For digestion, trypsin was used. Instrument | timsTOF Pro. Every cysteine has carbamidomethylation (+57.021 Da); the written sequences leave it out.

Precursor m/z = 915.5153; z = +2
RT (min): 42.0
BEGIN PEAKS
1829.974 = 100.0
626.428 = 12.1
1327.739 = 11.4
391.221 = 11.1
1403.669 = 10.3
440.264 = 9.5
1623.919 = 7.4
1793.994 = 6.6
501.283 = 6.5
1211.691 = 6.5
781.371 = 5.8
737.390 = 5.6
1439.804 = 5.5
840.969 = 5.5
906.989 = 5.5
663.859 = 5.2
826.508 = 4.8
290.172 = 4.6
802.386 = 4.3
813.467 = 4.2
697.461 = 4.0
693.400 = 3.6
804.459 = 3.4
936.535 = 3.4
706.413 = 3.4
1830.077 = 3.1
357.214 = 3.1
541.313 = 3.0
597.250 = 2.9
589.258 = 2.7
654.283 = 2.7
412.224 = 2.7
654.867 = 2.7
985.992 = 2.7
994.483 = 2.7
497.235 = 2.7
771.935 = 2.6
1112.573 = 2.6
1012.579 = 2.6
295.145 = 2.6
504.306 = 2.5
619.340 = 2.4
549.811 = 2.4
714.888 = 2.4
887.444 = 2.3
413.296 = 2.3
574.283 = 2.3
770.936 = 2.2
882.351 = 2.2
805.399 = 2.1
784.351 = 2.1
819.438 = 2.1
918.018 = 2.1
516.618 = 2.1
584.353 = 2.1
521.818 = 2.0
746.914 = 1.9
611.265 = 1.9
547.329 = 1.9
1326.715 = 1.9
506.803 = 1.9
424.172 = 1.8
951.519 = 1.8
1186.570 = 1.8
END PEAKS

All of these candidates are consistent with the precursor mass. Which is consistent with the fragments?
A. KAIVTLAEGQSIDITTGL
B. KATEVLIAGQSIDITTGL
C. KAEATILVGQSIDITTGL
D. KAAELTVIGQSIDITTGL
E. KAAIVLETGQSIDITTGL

Answer: A (KAIVTLAEGQSIDITTGL).

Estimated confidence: 99%
Ions assigned: b6 at 626.428 | y4 at 391.221 | b16-H2O at 1623.919 | b12 at 1211.691 | b14 at 1439.804 | b17-H2O²⁺ at 840.969 | precursor-NH3²⁺ at 906.989 | b13²⁺ at 663.859 | b8 at 826.508 | y3 at 290.172 | b7 at 697.461 | b13-H2O²⁺ at 654.867 | y5 at 504.306 | y6 at 619.340 | b11²⁺ at 549.811 | b15²⁺ at 770.936 | y8 at 819.438 | b13 at 1326.715